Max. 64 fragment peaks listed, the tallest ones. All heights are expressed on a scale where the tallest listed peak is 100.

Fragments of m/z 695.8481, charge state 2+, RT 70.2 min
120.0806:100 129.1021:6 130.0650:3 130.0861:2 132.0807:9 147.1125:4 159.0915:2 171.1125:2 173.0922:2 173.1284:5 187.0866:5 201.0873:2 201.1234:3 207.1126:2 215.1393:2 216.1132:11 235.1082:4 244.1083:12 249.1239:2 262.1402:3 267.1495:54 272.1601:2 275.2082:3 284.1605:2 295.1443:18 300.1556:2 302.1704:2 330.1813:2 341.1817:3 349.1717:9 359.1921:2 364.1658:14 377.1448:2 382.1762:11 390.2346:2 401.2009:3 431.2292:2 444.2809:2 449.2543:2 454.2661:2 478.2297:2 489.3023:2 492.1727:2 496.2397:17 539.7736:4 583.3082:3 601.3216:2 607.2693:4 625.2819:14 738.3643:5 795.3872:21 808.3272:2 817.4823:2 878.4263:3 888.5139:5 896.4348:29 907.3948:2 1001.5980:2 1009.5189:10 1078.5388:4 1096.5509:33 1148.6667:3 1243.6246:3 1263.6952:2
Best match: FFSLTGIEFSDK
Posterior probability: 99%
PTMs: none | Observed mass: 1389.682 Da
Annotation:
120.0806  immonium F
129.1021  y1-H2O
130.0861  y1-NH3
147.1125  y1
171.1125  internal-GI
173.1284  internal-SL-CO
201.1234  internal-SL
207.1126  internal-FS-CO
215.1393  internal-LT
235.1082  internal-FS
262.1402  y2
267.1495  a2
272.1601  internal-LTG
284.1605  internal-SLT-H2O
295.1443  b2
300.1556  internal-GIE
302.1704  internal-SLT
349.1717  y3
359.1921  internal-SLTG
364.1658  b3-H2O
382.1762  b3
401.2009  internal-TGIE
478.2297  y4-H2O
496.2397  y4
539.7736  y10-H2O^2
607.2693  y5-H2O
625.2819  y5
738.3643  y6
795.3872  y7
878.4263  y8-H2O
896.4348  y8
1009.5189  y9
1078.5388  y10-H2O
1096.5509  y10
1243.6246  y11
Probably mixed in: GWAEDGGFDFLATNIVDKK/3 at m/z 695.01, with b2 244.1083, y2 275.2082, y3 390.2346, y4 489.3023, y7 817.4823, y8 888.5139, y9 1001.5980, y10 1148.6667, y11 1263.6952

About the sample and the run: Enzymatic digestion was performed using trypsin. Spectra were acquired by HCD fragmentation; the instrument was Orbitrap Exploris 480.